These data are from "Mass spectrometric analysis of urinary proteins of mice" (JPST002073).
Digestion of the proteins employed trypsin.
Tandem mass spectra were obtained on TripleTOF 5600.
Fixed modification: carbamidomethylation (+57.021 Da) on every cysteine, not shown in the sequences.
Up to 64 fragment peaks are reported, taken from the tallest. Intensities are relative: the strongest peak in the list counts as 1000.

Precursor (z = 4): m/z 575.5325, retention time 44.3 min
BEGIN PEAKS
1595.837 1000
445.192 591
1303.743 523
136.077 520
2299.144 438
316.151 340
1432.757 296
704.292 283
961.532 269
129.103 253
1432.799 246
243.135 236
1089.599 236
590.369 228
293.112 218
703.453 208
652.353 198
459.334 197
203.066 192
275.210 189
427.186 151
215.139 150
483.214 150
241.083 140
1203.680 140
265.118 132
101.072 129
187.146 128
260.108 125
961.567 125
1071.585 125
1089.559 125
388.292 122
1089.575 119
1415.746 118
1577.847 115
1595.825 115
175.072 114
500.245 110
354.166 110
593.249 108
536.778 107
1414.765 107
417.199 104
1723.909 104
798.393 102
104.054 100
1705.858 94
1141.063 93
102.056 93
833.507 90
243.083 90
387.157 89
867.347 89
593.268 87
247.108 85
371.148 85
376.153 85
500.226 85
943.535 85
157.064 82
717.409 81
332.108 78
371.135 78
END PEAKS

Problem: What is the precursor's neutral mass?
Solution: 2298.101 Da, obtained as 4 × (m/z − 1.00728).

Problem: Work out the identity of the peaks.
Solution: y2 +KK at 275.21, y3 +L at 388.29, y4 +A at 459.33, y5 +M at 590.37, y6 +L at 703.45, y8 +EE at 961.53, y9 +Q at 1089.60, y11 +TL at 1303.74, y12 +E at 1432.76, y13 +Y at 1595.84, y14 +Q at 1723.91, b2 +SD at 203.07, b3 +L at 316.15, b4 +E at 445.19, b6 +MQ at 704.29, b7 +Y at 867.35, y1-H2O at 129.10, y8-H2O at 943.54, y9-H2O at 1071.59, y12-H2O at 1414.77, y12-NH3 at 1415.75, y13-H2O at 1577.85, y14-H2O at 1705.86, b4-H2O at 427.19, a2 at 175.07, a4 at 417.20, internal-TL-CO at 187.15, internal-TL at 215.14, internal-LE at 243.14, internal-MQ at 260.11, internal-YE-CO at 265.12, internal-YE at 293.11, Imm-Q at 101.07, Imm-E at 102.06, Imm-M at 104.05, Imm-Y at 136.08

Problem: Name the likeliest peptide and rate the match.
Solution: {"SDLEMQYETLQEELMALKK": 0.99}

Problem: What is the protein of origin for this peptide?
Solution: Keratin, type I cytoskeletal 9 (KRT9, P35527, Homo sapiens), residues 272 to 290.

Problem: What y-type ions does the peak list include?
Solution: y2, y3, y4, y5, y6, y8, y9, y11, y12, y13 and y14.